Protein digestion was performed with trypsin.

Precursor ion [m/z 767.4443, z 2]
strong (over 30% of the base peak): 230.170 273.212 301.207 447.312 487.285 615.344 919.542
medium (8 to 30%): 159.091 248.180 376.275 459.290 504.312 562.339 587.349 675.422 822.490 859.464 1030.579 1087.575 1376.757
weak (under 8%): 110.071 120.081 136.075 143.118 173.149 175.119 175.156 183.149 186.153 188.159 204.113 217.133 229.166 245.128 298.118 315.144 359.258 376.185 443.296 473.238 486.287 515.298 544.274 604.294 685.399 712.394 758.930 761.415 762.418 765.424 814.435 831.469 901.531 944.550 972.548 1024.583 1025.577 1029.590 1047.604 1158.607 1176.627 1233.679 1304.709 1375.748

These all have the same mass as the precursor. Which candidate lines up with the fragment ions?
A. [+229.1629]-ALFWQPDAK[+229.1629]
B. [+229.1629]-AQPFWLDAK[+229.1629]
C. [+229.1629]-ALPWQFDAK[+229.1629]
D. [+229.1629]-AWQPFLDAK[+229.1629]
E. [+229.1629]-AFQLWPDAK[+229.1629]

[+229.1629]-AWQPFLDAK[+229.1629], labeled D.

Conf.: 99%
Annotation:
447.312 y2
230.170 whole tag
301.207 b1
615.344 b3
919.542 y6
487.285 b2
273.212 a1
376.275 y1
587.349 a3
562.339 y3
459.290 a2
675.422 y4
1087.575 b7
1030.579 y7-17
822.490 y5
159.091 Imm-W
859.464 b5
473.238 internal PFLD
245.128 internal PF
120.081 Imm-F
831.469 a5
217.133 internal PF-28
515.298 y7-18^2
1233.679 y8
315.144 internal WQ
1029.590 y7-18
758.930 p-17^2
972.548 b6
544.274 internal PFLDA
1047.604 y7
944.550 a6
712.394 b4
901.531 y6-18
376.185 internal FLD
1158.607 b8